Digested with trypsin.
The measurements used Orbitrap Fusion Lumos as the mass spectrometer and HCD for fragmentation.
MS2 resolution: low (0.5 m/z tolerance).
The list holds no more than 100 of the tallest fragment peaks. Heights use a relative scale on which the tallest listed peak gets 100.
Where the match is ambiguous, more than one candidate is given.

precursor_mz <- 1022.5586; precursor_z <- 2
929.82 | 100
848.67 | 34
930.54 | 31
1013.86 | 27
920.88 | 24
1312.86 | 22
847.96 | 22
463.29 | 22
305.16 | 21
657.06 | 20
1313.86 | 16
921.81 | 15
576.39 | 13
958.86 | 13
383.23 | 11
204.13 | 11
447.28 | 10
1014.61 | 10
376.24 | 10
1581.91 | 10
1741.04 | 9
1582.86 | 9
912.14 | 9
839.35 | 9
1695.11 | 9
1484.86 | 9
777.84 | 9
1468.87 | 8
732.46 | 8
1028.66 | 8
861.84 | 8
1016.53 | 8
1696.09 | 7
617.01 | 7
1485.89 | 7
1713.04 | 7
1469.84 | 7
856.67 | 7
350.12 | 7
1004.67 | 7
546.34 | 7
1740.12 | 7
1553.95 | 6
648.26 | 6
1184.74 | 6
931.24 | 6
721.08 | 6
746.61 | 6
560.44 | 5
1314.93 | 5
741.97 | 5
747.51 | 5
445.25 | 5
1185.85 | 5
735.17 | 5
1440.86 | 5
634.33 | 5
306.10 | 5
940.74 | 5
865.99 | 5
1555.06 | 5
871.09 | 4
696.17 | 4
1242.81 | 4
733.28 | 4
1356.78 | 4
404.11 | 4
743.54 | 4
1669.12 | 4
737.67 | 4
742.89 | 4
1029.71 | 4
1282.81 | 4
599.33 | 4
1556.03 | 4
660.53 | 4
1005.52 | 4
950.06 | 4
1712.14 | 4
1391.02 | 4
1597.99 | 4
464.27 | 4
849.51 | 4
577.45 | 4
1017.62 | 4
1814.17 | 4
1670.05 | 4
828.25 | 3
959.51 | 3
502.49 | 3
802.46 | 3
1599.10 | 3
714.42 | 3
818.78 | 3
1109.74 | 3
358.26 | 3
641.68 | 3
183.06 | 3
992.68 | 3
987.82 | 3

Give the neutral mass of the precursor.
The calculation (m/z − 1.00728) × 2 returns 2043.103 Da.

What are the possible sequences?
ADYPIGDKRPELILSATGK [high, 99%]

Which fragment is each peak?
204.13 y2
305.16 y3
350.12 b3
358.26 y4-H2O
376.24 y4
445.25 y5-H2O
447.28 b4
463.29 y5
464.27 y5 iso1
560.44 b5
576.39 y6
577.45 y6 iso1
599.33 b6-H2O
657.06 y12++
732.46 b7
733.28 b7 iso1
802.46 y8
847.96 y16++
912.14 b17-H2O++
929.82 y17++
1013.86 precursor-H2O++
1016.53 b9
1017.62 b9 iso1
1028.66 y10
1029.71 y10 iso1
1184.74 y11
1185.85 y11 iso1
1312.86 y12
1313.86 y12 iso1
1440.86 a13
1468.87 b13
1469.84 b13 iso1
1484.86 y14
1485.89 y14 iso1
1553.95 a14
1581.91 b14
1582.86 b14 iso1
1597.99 y15
1599.10 y15 iso1
1695.11 y16
1696.09 y16 iso1
1740.12 b16
1741.04 b16 iso1

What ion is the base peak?
At m/z 929.82: y17++, corresponding to the last 17 residues (YPIGDKRPELILSATGK), charge 2+.

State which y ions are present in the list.
y2, y3, y4, y5, y6, y8, y10, y11, y12, y14, y15, y16 and y17.